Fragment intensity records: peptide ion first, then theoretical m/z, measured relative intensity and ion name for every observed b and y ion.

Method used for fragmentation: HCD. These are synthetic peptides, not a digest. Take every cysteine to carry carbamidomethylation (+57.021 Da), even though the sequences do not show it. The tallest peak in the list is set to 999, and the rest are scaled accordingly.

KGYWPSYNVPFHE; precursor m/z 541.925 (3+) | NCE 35
529.24 (999) "y4"
285.12 (912) "y2"
535.27 (445) "b4"
719.35 (241) "b6"
265.12 (215) "y4++"
996.46 (215) "b8"
432.19 (191) "y3"
882.41 (149) "b7"
628.31 (111) "y5"
148.06 (106) "y1"
186.12 (102) "b2"
742.35 (96) "y6"
349.19 (44) "b3"
905.42 (31) "y7"
360.18 (28) "b6++"
632.32 (21) "b5"
638.29 (20) "y10++"
548.27 (20) "b9++"
268.14 (19) "b4++"
545.25 (18) "y9++"
316.66 (14) "b5++"
992.45 (12) "y8"
1095.53 (11) "b9"
314.66 (9) "y5++"
498.73 (9) "b8++"

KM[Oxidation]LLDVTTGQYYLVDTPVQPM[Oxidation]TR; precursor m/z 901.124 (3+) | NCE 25
844.43 (999) "y7"
1060.51 (728) "y9"
520.25 (688) "y4"
1159.58 (338) "y10"
945.48 (332) "y8"
422.72 (289) "y7++"
771.90 (264) "b13++"
633.82 (250) "b11++"
715.36 (183) "b12++"
929.47 (169) "b16++"
1266.64 (127) "b11"
648.31 (122) "y5"
1103.58 (120) "b10"
892.44 (120) "y15++"
1429.70 (117) "b12"
878.94 (110) "b15++"
1272.66 (108) "y11"
617.33 (99) "b5"
918.50 (92) "b8"
817.45 (84) "b7"
1542.79 (75) "b13"
473.24 (69) "y8++"
747.38 (66) "y6"
821.43 (60) "b14++"
175.12 (51) "y1"

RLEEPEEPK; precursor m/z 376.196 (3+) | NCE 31
399.24 (999) "b3"
244.17 (973) "y2"
270.19 (545) "b2"
528.28 (404) "b4"
147.11 (337) "y1"
599.30 (328) "y5"
300.16 (163) "y5++"
502.25 (159) "y4"
373.21 (59) "y3"
187.11 (31) "y3++"

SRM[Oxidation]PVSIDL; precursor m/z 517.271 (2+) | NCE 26
247.13 (999) "y2"
787.41 (837) "b7"
587.30 (620) "b5"
902.44 (485) "b8"
674.33 (470) "b6"
132.10 (304) "y1"
451.72 (206) "b8++"
337.67 (134) "b6++"
391.18 (95) "b3"
394.21 (62) "b7++"
360.21 (50) "y3"
447.24 (48) "y4"
294.15 (39) "b5++"
643.37 (30) "y6"
244.14 (29) "b2"
790.40 (10) "y7"
488.23 (8) "b4"
244.62 (5) "b4++"

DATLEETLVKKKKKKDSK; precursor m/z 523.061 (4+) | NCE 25
635.06 (999) "y16+++"
601.38 (456) "y15+++"
563.68 (262) "y14+++"
187.07 (182) "b2"
234.14 (94) "y2"
288.12 (78) "b3"
845.02 (48) "y14++"
619.37 (40) "b16+++"
520.67 (38) "y13+++"
147.11 (17) "y1"
780.50 (16) "y13++"
477.65 (14) "y12+++"
648.38 (12) "b17+++"
443.97 (10) "y11+++"

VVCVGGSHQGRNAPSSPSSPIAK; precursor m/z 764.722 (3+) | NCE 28
917.96 (999) "y19++"
1047.51 (623) "y21++"
967.50 (430) "y20++"
359.17 (336) "b3"
661.82 (258) "b13++"
970.52 (204) "y10"
199.14 (201) "b2"
889.42 (179) "b18++"
889.45 (179) "y18++"
218.15 (132) "y2"
932.94 (120) "b19++"
817.42 (106) "y16++"
684.87 (103) "y14++"
1073.53 (103) "b22++"
748.89 (85) "y15++"
924.44 (85) "b9"
485.76 (77) "y10++"
428.29 (72) "y4"
860.94 (68) "y17++"
1038.01 (67) "b21++"
797.38 (61) "b16++"
458.24 (38) "b4"
147.11 (37) "y1"

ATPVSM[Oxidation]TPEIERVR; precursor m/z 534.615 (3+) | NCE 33
617.32 (999) "y10++"
715.38 (611) "y12++"
666.85 (350) "y11++"
173.09 (124) "b2"
449.76 (93) "y7++"
500.28 (65) "y8++"
573.80 (57) "y9++"
175.12 (52) "y1"
898.51 (43) "y7"
336.71 (42) "y5++"
430.29 (31) "y3"
672.42 (14) "y5"
215.65 (13) "y3++"
274.19 (7) "y2"
369.21 (4) "b4"
999.56 (4) "y8"
401.23 (4) "y6++"

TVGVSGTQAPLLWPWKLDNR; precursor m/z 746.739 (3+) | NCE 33
928.50 (999) "y7"
258.14 (616) "b3"
201.12 (507) "b2"
289.16 (410) "y2"
1437.80 (407) "y11"
1114.58 (349) "y8"
941.50 (274) "y16++"
719.40 (266) "y11++"
869.48 (242) "y14++"
1019.55 (193) "y18++"
754.92 (138) "y12++"
1227.66 (113) "y9"
464.75 (105) "y7++"
517.27 (103) "y4"
175.12 (97) "y1"
897.99 (92) "y15++"
831.45 (82) "y6"
730.37 (76) "b8"
645.37 (75) "y5"
1508.84 (57) "y12"
557.79 (50) "y8++"
818.95 (46) "y13++"
404.19 (41) "y3"
614.34 (37) "y9++"
357.21 (33) "b4"
1340.75 (20) "y10"
1011.55 (19) "b11"
602.31 (13) "b7"
416.23 (12) "y6++"
444.25 (12) "b5"

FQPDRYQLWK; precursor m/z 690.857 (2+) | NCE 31
1105.58 (999) "y8"
553.29 (451) "y8++"
1048.52 (344) "b8"
276.13 (340) "b2"
333.19 (203) "y2"
147.11 (153) "y1"
1234.60 (142) "b9"
935.44 (124) "b7"
617.32 (69) "y9++"
893.50 (65) "y6"
446.28 (50) "y3"
617.80 (42) "b9++"
468.22 (25) "b7++"
524.76 (23) "b8++"
447.25 (20) "y6++"
1008.53 (15) "y7"
644.32 (11) "b5"
807.38 (11) "b6"
737.40 (7) "y5"

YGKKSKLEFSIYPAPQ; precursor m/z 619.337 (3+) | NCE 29
244.13 (999) "y2"
806.94 (768) "b14++"
722.90 (551) "b12++"
641.36 (187) "b11++"
771.42 (118) "b13++"
147.08 (84) "y1"
1281.72 (42) "b11"
584.82 (39) "b10++"
1444.78 (31) "b12"
412.22 (30) "y4"
349.19 (20) "b3"
315.17 (18) "y3"
805.49 (16) "b7"
541.31 (15) "b9++"
934.54 (15) "b8"
1081.60 (13) "b9"
477.28 (12) "b4"
692.41 (11) "b6"
564.31 (11) "b5"
1168.64 (11) "b10"
855.47 (9) "b15++"
467.77 (6) "b8++"
221.09 (6) "b2"

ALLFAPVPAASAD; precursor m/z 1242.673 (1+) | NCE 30
531.24 (999) "y6"
727.36 (209) "y8"
298.21 (175) "b3"
516.32 (141) "b5"
445.28 (119) "b4"
613.37 (105) "b6"
798.40 (72) "y9"
712.44 (53) "b7"
185.13 (49) "b2"
363.15 (42) "y4"
205.08 (21) "y2"
630.31 (18) "y7"
880.53 (14) "b9"
434.19 (13) "y5"
809.49 (11) "b8"
292.11 (10) "y3"
945.47 (7) "y10"
951.57 (7) "b10"
1038.60 (4) "b11"

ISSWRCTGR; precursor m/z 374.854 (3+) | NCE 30
505.24 (999) "y8++"
461.72 (238) "y7++"
493.22 (63) "y4"
175.12 (50) "y1"
418.20 (36) "y6++"
201.12 (24) "b2"
333.19 (16) "y3"
232.14 (13) "y2"
325.16 (9) "y5++"
649.32 (6) "y5"